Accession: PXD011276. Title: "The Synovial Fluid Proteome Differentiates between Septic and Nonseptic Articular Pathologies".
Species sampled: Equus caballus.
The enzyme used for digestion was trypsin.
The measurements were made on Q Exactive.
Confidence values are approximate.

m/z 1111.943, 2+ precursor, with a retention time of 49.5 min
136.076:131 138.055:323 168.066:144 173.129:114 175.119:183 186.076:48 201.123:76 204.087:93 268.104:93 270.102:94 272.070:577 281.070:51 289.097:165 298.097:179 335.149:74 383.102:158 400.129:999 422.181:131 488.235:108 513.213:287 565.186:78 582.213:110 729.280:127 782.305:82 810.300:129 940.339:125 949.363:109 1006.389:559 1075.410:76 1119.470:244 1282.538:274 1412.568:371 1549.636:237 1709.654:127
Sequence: C(cam)QQLC(cam)HNYIGGYFC(cam)SC(cam)R [very likely]
Mods: carbamidomethylation on C1, carbamidomethylation on C5, carbamidomethylation on C14 and carbamidomethylation on C16 | Molecular formula: C92H135N29O28S4 | Bonds covered: 10 of 16 | Species: Equus caballus
Peak annotations:
* 136.08 = imm. Y
* 175.12 = y1
* 270.10 = internal C(cam)H-CO
* 272.07 = b2-NH3
* 289.10 = b2
* 298.10 = internal C(cam)H
* 335.15 = y2
* 400.13 = b3-NH3
* 422.18 = y3
* 513.21 = b4-NH3
* 565.19 = y4-NH3
* 582.21 = y4
* 729.28 = y5
* 810.30 = b6-NH3
* 949.36 = y7
* 1006.39 = y8
* 1119.47 = y9
* 1282.54 = y10